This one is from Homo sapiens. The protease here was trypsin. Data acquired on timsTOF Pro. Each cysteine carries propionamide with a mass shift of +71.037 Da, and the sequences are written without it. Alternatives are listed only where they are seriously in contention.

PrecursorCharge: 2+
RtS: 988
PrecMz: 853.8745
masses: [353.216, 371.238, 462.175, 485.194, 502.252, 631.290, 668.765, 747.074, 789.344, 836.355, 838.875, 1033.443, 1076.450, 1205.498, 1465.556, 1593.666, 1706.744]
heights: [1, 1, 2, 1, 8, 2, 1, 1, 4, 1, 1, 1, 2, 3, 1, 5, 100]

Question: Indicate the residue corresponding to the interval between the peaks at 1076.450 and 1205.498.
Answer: Subtraction gives 129.048, which matches the residue mass of glutamate (E) (129.043).

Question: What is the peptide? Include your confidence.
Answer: LKECEDASEEPEEK (almost certain, 99%)

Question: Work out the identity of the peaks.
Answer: 1706.744 precursor, 502.252 y4, 1593.666 y13, 789.344 b6, 1205.498 b10, 631.290 y5, 1076.450 b9, 1033.443 y9, 1465.556 y12, 353.216 b3-H2O, 668.765 y11++

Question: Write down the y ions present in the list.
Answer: y4, y5, y9, y11, y12 and y13.

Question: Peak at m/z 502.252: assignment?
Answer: m/z 502.252 is labelled y4, which refers to the last 4 residues (PEEK), charge 1+.

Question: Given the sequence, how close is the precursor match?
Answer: Theory gives m/z 853.8749; the error is then -0.5 ppm.